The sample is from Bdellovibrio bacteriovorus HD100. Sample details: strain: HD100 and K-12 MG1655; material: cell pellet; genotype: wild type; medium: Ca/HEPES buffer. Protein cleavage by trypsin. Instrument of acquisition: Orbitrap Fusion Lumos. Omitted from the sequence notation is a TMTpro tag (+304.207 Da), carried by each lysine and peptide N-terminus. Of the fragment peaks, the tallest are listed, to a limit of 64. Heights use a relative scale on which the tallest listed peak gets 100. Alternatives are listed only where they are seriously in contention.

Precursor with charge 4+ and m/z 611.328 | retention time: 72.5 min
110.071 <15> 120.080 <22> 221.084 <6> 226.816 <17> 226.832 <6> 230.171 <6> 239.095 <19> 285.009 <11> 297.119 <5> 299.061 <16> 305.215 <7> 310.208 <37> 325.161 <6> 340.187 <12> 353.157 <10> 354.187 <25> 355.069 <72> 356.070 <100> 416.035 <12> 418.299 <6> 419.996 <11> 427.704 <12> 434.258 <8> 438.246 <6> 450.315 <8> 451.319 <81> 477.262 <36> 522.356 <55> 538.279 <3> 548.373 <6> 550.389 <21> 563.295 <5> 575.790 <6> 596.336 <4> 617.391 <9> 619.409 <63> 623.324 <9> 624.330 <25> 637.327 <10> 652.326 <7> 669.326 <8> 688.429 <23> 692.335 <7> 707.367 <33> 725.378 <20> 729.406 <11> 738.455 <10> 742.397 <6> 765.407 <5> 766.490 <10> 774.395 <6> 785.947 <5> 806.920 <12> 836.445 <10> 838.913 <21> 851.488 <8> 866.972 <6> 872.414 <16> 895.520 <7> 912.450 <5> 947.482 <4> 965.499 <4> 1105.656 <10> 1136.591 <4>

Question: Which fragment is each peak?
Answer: imm H at 110.071; imm F at 120.080; intact tag at 305.215; y3++ at 310.208; int. PIE at 340.187; int. GGTH at 353.157; y1+ at 451.319; b2+ at 477.262; y2+ at 522.356; a3+ at 596.336; y3+ at 619.409; b3+ at 624.330; b10++ at 669.326; b4-H2O+ at 707.367; b4+ at 725.378; y11++ at 729.406; b12++ at 774.395; y12++ at 785.947; b13++ at 838.913; b5+ at 872.414; y5+ at 895.520; b14++ at 912.450; y7+ at 1105.656; b9-CH4SO+ at 1136.591

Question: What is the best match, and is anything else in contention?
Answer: GDFTM[Oxidation]IGGTHPIEFPAK (prob. 0.99)

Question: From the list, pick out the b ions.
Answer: b2, b3, b4, b5, b10, b12, b13 and b14.

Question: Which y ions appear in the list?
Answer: y1, y2, y3, y5, y7, y11 and y12.

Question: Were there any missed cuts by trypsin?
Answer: No missed sites.